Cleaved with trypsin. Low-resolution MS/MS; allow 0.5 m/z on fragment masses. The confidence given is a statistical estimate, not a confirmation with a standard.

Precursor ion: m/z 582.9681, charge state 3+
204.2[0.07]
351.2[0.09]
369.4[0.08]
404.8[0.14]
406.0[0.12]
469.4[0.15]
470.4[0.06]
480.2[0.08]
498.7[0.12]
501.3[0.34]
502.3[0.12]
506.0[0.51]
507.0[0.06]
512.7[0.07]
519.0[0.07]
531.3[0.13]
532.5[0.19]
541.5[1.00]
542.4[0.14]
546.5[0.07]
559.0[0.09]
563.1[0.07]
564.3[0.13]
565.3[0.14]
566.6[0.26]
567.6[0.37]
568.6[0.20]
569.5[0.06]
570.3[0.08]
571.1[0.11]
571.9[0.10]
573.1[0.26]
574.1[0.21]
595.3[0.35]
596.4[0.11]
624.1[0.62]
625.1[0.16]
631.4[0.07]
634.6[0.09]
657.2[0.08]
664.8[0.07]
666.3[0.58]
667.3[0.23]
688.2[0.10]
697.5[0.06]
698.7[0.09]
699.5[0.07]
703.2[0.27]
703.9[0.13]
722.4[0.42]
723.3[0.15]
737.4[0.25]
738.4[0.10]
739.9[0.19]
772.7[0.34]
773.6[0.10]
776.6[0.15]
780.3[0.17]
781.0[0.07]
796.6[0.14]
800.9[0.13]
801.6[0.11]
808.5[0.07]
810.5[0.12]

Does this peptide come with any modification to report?
None to report.

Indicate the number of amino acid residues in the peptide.
Number of residues: 17.

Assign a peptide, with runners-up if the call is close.
STALQPLVEAAADEFGK
Confidence: 0.99
Lower-ranked matches: none

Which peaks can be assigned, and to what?
y2 at 204.2, y3 at 351.2, y7^2 at 369.4, y8^2 at 404.8, y9^2 at 469.4, y4 at 480.2, b5 at 501.3, b5 iso1 at 502.3, b10^2 at 506.0, y10^2 at 519.0, b11^2 at 541.5, y5 at 595.3, y5 iso1 at 596.4, y12^2 at 624.1, b13^2 at 634.6, y6 at 666.3, y6 iso1 at 667.3, y13^2 at 688.2, y7 at 737.4, y7 iso1 at 738.4, b15^2 at 772.7, y15^2 at 780.3, b16^2 at 800.9, y8 at 808.5, b8 at 810.5

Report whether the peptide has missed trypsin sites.
None.

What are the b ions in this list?
b5, b8, b10, b11, b13, b15 and b16.